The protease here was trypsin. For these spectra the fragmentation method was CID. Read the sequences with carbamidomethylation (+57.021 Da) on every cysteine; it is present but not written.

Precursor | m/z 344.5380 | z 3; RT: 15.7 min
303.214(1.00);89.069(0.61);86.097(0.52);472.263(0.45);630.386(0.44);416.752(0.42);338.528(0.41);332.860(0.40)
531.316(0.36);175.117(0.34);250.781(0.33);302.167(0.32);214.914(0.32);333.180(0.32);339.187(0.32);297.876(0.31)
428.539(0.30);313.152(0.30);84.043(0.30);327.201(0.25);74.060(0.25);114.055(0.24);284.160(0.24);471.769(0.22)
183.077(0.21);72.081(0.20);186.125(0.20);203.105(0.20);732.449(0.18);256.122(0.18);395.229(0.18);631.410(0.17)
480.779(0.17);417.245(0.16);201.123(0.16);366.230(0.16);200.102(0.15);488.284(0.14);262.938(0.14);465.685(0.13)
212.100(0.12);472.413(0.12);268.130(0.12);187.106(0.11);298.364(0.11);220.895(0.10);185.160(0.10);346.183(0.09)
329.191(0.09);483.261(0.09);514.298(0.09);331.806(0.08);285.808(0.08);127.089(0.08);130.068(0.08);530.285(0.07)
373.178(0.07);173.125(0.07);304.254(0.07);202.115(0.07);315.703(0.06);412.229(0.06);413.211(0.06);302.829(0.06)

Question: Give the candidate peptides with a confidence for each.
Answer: AQTTVLDKR (prob. 90%)

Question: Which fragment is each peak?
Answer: 72.081: immonium V, 74.060: immonium T, 86.097: immonium L/I, 175.117: y1, 183.077: b2-17, 200.102: b2, 303.214: y2, 315.703: y5(2+), 338.528: prec-18(3+), 366.230: y6(2+), 416.752: y7(2+), 471.769: y8-18(2+), 472.263: y8-17(2+), 480.779: y8(2+), 483.261: b5-18, 514.298: y4-17, 531.316: y4, 630.386: y5

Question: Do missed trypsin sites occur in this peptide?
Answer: Yes, 1; the enzyme did not cut after K8.